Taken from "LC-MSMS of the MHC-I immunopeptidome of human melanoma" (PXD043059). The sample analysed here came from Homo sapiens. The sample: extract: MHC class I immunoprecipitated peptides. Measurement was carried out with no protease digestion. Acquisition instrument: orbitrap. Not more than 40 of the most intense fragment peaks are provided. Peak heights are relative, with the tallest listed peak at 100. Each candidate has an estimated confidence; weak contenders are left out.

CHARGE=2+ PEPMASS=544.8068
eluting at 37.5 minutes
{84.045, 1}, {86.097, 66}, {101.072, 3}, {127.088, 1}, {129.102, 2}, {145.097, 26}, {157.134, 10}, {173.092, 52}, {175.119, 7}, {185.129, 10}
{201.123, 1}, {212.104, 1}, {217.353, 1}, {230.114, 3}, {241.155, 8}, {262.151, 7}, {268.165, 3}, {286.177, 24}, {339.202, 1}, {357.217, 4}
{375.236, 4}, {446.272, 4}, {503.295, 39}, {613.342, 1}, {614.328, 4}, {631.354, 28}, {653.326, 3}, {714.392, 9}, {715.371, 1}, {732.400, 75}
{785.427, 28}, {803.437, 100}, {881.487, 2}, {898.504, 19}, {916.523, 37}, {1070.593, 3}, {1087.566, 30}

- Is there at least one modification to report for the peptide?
  No reportable modification.

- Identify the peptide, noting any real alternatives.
  * TAIATQGAISR - confident

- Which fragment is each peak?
  84.05 immonium Q-NH3; 86.10 immonium L/I; 101.07 immonium Q; 145.10 a2; 157.13 AI-CO internal; 173.09 b2; 175.12 y1; 185.13 AI internal; 201.12 IS internal; 212.10 TQ-H2O internal; 230.11 TQ internal; 262.15 y2; 268.17 b3-H2O; 286.18 b3; 339.20 b4-H2O; 357.22 b4; 375.24 y3; 446.27 y4; 503.30 y5; 613.34 y6-H2O; 614.33 y6-NH3; 631.35 y6; 715.37 y7-NH3; 732.40 y7; 785.43 y8-H2O; 803.44 y8; 898.50 y9-H2O; 916.52 y9

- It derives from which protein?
  Neuropilin-2 (NRP2, O60462), residues 340 to 350.

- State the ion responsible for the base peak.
  The ion at m/z 803.437 is y8, corresponding to the last 8 residues (ATQGAISR), charge 1+.

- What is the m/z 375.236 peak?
  The identity of the m/z 375.236 peak is y3: the last 3 residues (ISR), charge 1+.

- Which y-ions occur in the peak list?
  y1, y2, y3, y4, y5, y6, y7, y8 and y9.